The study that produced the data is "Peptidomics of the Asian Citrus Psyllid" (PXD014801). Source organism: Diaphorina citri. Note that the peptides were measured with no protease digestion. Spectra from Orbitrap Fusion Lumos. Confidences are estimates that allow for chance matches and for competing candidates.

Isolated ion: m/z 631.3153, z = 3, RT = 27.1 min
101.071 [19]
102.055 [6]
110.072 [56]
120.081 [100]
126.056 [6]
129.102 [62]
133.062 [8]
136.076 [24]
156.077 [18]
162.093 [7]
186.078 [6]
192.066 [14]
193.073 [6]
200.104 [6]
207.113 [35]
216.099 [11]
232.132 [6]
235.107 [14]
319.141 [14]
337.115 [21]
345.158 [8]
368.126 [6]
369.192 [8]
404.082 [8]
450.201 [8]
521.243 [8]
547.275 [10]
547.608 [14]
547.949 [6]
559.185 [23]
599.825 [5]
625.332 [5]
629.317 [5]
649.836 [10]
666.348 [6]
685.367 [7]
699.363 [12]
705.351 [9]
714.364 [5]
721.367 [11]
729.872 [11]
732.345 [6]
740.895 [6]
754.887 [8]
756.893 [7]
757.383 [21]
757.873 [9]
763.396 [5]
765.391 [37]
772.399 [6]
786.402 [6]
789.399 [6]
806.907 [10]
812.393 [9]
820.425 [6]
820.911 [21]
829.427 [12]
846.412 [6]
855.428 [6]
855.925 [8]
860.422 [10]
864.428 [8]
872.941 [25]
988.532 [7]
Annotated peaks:
120.081,imm. F
110.072,imm. H
765.391,y13(2+)
207.113,a2
872.941,y15(2+)
820.911,y14-NH3(2+)
101.071,imm. Q
235.107,b2
829.427,y14(2+)
721.367,y12-NH3(2+)
729.872,y12(2+)
216.099,internal SQ
860.422,y7
864.428,y15-NH3(2+)
345.158,b3-H2O
133.062,y1
369.192,y3
988.532,y8
756.893,y13-NH3(2+)
820.425,y14-H2O(2+)
200.104,internal QA
232.132,y2
102.055,imm. E
732.345,y6
599.825,y10-NH3(2+)
Best hit: FSQAQDNIKKFSEHVN 0.99
Explained intensity: 51%
Cleavages seen: 10 of 15
Organism: Diaphorina citri
Observed mass: 1890.924 Da
Order not fixed by the main ion series: Q5-I8, F11-E13